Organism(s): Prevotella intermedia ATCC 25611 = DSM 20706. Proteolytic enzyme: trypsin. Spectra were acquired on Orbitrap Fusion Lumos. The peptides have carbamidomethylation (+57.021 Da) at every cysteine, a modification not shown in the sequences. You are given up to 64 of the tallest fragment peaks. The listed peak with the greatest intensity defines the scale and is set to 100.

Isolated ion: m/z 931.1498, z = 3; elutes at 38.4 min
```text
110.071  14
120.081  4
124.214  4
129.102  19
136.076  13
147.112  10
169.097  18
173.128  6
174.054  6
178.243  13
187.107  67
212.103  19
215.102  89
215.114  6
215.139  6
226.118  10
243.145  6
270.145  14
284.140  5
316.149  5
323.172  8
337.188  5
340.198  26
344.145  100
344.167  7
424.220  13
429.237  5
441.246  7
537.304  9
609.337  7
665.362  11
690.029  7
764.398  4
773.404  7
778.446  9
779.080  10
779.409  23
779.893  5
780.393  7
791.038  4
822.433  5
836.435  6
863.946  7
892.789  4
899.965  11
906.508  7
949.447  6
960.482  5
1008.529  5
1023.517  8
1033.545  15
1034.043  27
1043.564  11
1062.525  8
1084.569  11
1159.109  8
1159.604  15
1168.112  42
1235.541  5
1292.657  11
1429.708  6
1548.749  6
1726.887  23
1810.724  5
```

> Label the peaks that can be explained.
- 147.11: y1
- 337.19: y2
- 169.10: y2²⁺
- 424.22: y3
- 537.30: y4
- 665.36: y5
- 778.45: y6
- 906.51: y7
- 1043.56: y8
- 1726.89: y16
- 863.95: y16²⁺
- 1033.55: y19²⁺
- 1168.11: y22²⁺
- 215.10: b2
- 344.15: b3
- 129.10: y1-H2O
- 1159.11: y22-H2O²⁺
- 1159.60: y22-NH3²⁺
- 187.11: a2
- 316.15: a3
- 212.10: PN internal
- 243.15: NK internal
- 270.15: PAT internal
- 340.20: PNK internal
- 441.25: TPNK internal
- 609.34: PATPNK internal
- 110.07: H immonium
- 1034.04: y19²⁺ isotope

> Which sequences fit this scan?
DVEIPATPNKPNGGSTGLHQIQLSW[Trp->Kynurenin]K (confidence 90%)